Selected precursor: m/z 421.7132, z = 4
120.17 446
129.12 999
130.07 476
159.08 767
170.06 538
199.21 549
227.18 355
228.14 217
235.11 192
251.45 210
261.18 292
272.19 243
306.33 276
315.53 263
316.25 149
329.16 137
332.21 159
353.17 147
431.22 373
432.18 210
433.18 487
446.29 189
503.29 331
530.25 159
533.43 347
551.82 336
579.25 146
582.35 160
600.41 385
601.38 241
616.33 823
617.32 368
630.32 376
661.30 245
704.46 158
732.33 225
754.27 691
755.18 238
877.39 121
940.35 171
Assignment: QQRAKLTFEEM[Oxidation]MR, tentative / QQRAKLTFEEMM[Oxidation]R, tentative
Precursor neutral mass: 1682.824 Da
Assignments (first sequence):
120.17 446 imm(F)
129.12 999 unassigned
130.07 476 unassigned
159.08 767 unassigned
170.06 538 unassigned
199.21 549 unassigned
227.18 355 y3^2
228.14 217 unassigned
235.11 192 unassigned
251.45 210 unassigned
261.18 292 unassigned
272.19 243 unassigned
306.33 276 y2
315.53 263 unassigned
316.25 149 unassigned
329.16 137 unassigned
332.21 159 unassigned
353.17 147 unassigned
431.22 373 unassigned
432.18 210 unassigned
433.18 487 unassigned
446.29 189 unassigned
503.29 331 unassigned
530.25 159 unassigned
533.43 347 unassigned
551.82 336 b9^2
579.25 146 unassigned
582.35 160 y4
600.41 385 unassigned
601.38 241 unassigned
616.33 823 b10^2
617.32 368 unassigned
630.32 376 unassigned
661.30 245 unassigned
704.46 158 unassigned
732.33 225 unassigned
754.27 691 unassigned
755.18 238 unassigned
877.39 121 unassigned
940.35 171 unassigned

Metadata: Taxon: Xenopus laevis. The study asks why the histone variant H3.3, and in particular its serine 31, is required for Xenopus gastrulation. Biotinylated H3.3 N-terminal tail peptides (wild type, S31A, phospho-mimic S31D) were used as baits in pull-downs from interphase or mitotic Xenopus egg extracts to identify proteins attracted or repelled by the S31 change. Experimental condition: material: egg extract; extract: biotinylated H3.3 N-terminal tail peptide pull-down, streptavidin beads. enzyme=trypsin. Fragmentation was carried out by HCD, with Orbitrap Fusion as the instrument. MS2 resolution: low (0.5 m/z tolerance).